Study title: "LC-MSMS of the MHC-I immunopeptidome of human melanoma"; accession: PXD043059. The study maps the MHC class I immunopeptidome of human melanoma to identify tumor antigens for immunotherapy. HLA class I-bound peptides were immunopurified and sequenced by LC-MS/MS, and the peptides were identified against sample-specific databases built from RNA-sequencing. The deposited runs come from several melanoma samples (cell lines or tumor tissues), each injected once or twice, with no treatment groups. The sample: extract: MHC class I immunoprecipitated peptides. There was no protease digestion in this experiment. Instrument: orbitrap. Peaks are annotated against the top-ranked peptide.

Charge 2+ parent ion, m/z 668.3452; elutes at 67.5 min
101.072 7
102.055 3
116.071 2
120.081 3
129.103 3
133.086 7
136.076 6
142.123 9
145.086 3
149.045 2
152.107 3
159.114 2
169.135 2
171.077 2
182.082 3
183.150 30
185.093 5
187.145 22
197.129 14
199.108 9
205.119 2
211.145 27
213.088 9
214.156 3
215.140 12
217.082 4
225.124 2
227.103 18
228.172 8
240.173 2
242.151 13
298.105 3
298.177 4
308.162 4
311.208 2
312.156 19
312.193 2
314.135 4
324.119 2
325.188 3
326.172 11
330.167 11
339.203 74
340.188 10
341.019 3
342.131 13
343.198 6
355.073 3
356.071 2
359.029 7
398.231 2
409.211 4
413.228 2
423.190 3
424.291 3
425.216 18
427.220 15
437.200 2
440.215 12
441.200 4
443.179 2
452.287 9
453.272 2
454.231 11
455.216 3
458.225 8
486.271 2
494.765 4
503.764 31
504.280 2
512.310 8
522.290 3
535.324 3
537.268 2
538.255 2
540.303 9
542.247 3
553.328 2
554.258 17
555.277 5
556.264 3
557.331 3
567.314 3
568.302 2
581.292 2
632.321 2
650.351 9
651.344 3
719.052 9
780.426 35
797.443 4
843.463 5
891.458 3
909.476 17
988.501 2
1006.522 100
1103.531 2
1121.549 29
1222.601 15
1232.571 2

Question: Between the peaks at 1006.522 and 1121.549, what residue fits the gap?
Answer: The gap equals 115.027 and corresponds to aspartate (D), which has a residue mass of 115.027.

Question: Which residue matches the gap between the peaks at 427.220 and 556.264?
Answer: gap=129.044; residue=glutamate (E); residue mass=129.043

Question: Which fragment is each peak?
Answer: y(1) +Y (182.082), y(3) +SR (425.216), y(4) +E (554.258), y(6) +IL (780.426), y(7) +E (909.476), y(8) +P (1006.522), y(8)(2+) (503.764), y(9) +D (1121.549), y(10) +T (1222.601), b(2) +IT (215.140), b(3) +D (330.167), b(4) +P (427.220), b(5) +E (556.264), y(7)-H2O (891.458), y(8)-H2O (988.501), y(8)-H2O(2+) (494.765), y(9)-H2O (1103.531), b(2)-H2O (197.129), b(3)-H2O (312.156), b(4)-H2O (409.211), b(5)-H2O (538.255), b(6)-H2O (651.344), a(2) (187.145), internal DP-CO (185.093), internal PE-CO (199.108), internal DP (213.088), internal TD (217.082), internal PE (227.103), internal TDP (314.135), internal DPE-H2O (324.119), internal PEI (340.188), internal DPE (342.131), internal TDPE (443.179), internal PEIL (453.272), internal DPEI (455.216), internal LESR (486.271), immonium E (102.055), immonium Y (136.076)

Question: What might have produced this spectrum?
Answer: ITDPEILESRY, probability 99%

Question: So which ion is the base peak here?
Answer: The signal at m/z 1006.522 is annotated y(8): the last 8 residues (PEILESRY), charge 1+.

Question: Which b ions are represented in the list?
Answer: b2, b3, b4 and b5.

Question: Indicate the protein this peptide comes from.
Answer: 5-oxoprolinase (OPLAH, O14841), residues 1145 to 1155.